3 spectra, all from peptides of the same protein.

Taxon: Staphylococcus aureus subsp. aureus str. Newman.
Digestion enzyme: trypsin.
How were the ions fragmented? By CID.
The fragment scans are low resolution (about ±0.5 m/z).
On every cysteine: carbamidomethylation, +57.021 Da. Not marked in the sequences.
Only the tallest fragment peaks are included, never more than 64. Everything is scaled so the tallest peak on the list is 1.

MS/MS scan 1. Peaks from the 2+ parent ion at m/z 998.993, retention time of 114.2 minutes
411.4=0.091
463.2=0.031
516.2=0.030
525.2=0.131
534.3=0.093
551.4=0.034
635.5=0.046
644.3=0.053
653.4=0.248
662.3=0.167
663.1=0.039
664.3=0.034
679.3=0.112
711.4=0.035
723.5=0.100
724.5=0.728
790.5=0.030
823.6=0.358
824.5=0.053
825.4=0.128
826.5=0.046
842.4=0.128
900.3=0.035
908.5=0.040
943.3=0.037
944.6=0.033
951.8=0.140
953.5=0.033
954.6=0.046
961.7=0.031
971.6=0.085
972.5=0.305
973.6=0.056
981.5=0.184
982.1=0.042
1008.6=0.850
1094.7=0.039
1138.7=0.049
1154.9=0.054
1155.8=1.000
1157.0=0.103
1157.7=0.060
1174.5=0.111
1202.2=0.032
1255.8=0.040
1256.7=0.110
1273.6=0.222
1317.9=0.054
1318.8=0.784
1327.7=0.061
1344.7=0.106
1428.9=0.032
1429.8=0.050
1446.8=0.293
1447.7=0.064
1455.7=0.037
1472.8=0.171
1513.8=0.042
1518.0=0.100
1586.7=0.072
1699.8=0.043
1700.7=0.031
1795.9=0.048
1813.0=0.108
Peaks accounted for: 1155.8 is y10, 1008.6 is y9, 1318.8 is y11, 724.5 is y6, 823.6 is y7, 972.5 is b8-NH3, 1446.8 is y12, 653.4 is y5, 1273.6 is b11, 1472.8 is b13, 662.3 is b6-NH3, 951.8 is y8, 842.4 is b7, 825.4 is b7-NH3, 679.3 is b6, 1174.5 is b10, 1256.7 is b11-NH3, 1813.0 is b16, 1344.7 is b12, 1157.0 is y10 13C, 1518.0 is y13, 534.3 is b5-NH3, 411.4 is y3, 971.6 is b8-H2O, 1586.7 is b14, 1447.7 is y12 13C, 1327.7 is b12-NH3, 1157.7 is b10-NH3, 973.6 is b8-NH3 13C, 1429.8 is y12-NH3, 1138.7 is y10-NH3, 1795.9 is b16-NH3, 635.5 is y5-H2O, 826.5 is b7-NH3 13C, 1699.8 is b15, 908.5 is y16-H2O²⁺, 1455.7 is b13-NH3, 551.4 is b5, 1428.9 is y12-H2O, 1700.7 is b15 13C, 463.2 is b4-NH3
Proposed peptide: YSDNAQYFGQVAQNLIR[+10.0083] (prob. 0.99)

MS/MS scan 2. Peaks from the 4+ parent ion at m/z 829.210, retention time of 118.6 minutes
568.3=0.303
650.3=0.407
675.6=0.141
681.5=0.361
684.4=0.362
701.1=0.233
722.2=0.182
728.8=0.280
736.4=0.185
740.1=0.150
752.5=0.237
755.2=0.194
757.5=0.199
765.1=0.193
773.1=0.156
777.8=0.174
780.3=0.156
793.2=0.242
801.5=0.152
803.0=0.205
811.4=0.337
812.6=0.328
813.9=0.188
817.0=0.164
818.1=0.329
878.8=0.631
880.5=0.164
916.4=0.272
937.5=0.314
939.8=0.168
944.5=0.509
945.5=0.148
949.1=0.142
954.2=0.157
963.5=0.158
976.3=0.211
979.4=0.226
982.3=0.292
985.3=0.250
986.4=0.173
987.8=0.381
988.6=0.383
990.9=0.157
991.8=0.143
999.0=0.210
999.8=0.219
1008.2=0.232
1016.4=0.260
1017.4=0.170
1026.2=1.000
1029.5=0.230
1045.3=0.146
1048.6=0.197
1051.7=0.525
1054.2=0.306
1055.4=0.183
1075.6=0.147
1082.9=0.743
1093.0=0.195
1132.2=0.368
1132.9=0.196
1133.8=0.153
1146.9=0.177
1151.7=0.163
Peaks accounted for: 1026.2 is b18²⁺, 1082.9 is b19²⁺, 878.8 is y16²⁺ or b24³⁺, 1051.7 is y10, 944.5 is b17²⁺, 987.8 is b8, 1132.2 is b20²⁺, 681.5 is y6, 937.5 is y9, 568.3 is y5, 752.5 is y7, 701.1 is b12²⁺, 1008.2 is y19²⁺, 880.5 is y8, 780.3 is b14²⁺
Proposed peptide: K[+8.0142]K[+8.0142]YDIPIIAQLTASNTNYLVNGQAINEGLK[+8.0142] (prob. 0.99)

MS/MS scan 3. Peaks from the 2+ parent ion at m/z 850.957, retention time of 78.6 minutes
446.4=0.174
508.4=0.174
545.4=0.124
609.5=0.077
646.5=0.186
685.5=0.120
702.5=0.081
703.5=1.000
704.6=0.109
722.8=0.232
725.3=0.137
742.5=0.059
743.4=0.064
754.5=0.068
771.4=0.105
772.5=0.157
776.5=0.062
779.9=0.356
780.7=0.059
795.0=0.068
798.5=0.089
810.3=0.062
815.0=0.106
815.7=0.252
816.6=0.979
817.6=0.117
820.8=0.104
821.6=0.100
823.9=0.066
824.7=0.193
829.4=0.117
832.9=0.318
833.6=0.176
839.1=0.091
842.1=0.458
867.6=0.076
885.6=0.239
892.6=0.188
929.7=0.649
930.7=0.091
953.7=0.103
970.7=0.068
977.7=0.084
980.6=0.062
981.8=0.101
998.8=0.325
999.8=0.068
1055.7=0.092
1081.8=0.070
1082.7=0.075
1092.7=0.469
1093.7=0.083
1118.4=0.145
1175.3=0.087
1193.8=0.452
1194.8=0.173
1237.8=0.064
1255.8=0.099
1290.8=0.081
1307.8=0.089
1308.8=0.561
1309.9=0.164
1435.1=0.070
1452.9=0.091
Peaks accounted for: 703.5 is y7, 816.6 is y8, 929.7 is y9, 1308.8 is y12, 1092.7 is y10, 842.1 is prec-H2O²⁺, 1193.8 is y11, 779.9 is y14²⁺, 998.8 is b9, 815.7 is y15²⁺, 885.6 is b8, 646.5 is y6, 446.4 is y4, 508.4 is b5, 1194.8 is y11 13C, 1309.9 is y12 13C, 772.5 is b7, 545.4 is y5, 685.5 is b14²⁺ or y7-H2O, 817.6 is y8 13C, 704.6 is y7 13C, 1255.8 is b12, 1055.7 is b10, 930.7 is y9 13C, 1093.7 is y10 13C, 1290.8 is y12-H2O, 609.5 is b6, 867.6 is b8-H2O, 754.5 is b7-H2O, 970.7 is a9, 999.8 is b9 13C, 1237.8 is b12-H2O, 980.6 is b9-H2O
Proposed peptide: AANK[+8.0142]DTYILGTVGGFR[+10.0083] (prob. 0.99)

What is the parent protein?
5-methyltetrahydrofolate-homocysteine methyltransferase (metH, A0A0H3KAS5).

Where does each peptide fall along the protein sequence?
AANKDTYILGTVGGFR (93-108), KKYDIPIIAQLTASNTNYLVNGQAINEGLK (159-188), YSDNAQYFGQVAQNLIR (242-258).

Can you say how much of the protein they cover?
The protein has 613 residues and they cover 63 of them (10%).